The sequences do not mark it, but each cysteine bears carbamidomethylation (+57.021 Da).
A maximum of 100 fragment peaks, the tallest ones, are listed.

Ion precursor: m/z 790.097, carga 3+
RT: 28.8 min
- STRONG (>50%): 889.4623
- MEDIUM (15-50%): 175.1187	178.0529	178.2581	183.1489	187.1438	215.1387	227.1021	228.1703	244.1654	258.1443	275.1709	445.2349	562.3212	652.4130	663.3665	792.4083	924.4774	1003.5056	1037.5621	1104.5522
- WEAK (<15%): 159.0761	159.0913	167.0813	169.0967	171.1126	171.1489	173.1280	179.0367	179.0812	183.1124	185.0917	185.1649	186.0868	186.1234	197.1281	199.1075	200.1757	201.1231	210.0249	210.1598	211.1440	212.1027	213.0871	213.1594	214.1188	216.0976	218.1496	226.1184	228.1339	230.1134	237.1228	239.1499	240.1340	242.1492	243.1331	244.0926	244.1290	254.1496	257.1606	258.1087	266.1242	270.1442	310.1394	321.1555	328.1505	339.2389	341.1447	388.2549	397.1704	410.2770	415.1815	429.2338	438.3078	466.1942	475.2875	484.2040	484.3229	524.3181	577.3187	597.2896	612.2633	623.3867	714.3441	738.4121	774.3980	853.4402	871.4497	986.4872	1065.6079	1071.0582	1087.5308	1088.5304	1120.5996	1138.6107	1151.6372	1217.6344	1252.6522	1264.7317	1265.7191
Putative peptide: KVPLKANVDDALTNPETSSIQK (99%)
PTMs: none | Share of listed intensity explained: 45% | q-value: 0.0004 | Measured neutral mass: 2367.269 Da | Order not fixed by the main ion series: P3-L4, K5-A11, Q21-K22
Peak labels: y2+ = 275.1709, y3+ = 388.2549, y4+ = 475.2875, y5+ = 562.3212, y6+ = 663.3665, y7+ = 792.4083, y8+ = 889.4623, y8++ = 445.2349, y9+ = 1003.5056, y10+ = 1104.5522, y11+ = 1217.6344, y20++ = 1071.0582, y21++ = 1120.5996, b2+ = 228.1703, b4+ = 438.3078, b11+ = 1151.6372, b12+ = 1264.7317, y2-H2O+ = 257.1606, y2-NH3+ = 258.1443, y7-H2O+ = 774.3980, y8-H2O+ = 871.4497, y9-NH3+ = 986.4872, y10-NH3+ = 1087.5308, b2-H2O+ = 210.1598, b2-NH3+ = 211.1440, a2+ = 200.1757, internal PET-H2O = 310.1394, internal PET = 328.1505, internal PLK = 339.2389, internal NPE = 341.1447, internal PLKA = 410.2770, internal DDAL = 415.1815, internal PLKAN = 524.3181, internal PLKANV = 623.3867, y10-NH3+ isotope = 1088.5304

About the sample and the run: Enzymatic digestion was performed using trypsin. Run on Orbitrap Fusion Lumos, fragmented with HCD.